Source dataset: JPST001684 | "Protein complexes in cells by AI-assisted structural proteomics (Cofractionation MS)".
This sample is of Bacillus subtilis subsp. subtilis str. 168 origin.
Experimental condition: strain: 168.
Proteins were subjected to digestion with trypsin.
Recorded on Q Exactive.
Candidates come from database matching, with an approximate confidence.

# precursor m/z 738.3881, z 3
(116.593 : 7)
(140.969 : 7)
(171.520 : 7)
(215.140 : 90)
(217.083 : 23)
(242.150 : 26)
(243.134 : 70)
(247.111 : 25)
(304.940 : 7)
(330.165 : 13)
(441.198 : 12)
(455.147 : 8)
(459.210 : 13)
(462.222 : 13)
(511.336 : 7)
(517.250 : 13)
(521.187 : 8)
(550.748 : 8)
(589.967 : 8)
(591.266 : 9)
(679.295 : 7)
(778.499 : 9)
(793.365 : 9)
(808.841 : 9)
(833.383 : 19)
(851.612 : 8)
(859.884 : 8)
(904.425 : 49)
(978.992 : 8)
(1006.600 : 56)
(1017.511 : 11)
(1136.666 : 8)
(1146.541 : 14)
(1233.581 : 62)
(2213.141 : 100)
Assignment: IQLRPVAIDEERFENRPM, probability 90%
Mods: none
Chemical formula: C96H157N29O29S
Theoretical neutral mass: 2212.1423 Da
Error: +0.1 ppm
Share of listed intensity explained: 33%
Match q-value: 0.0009
Cleavage: one end was not made by the enzyme
Stretches of unproven order: I1-Q2, L3-R4, P5-A7, I8-D9, E10-R12, F13-E14, N15-R16, P17-M18
Assigned peaks: b2 (242.150), y2 (247.111), b4 (511.336), y4 (517.250), b7 (778.499), y6 (793.365), b9 (1006.600), prec (2213.141)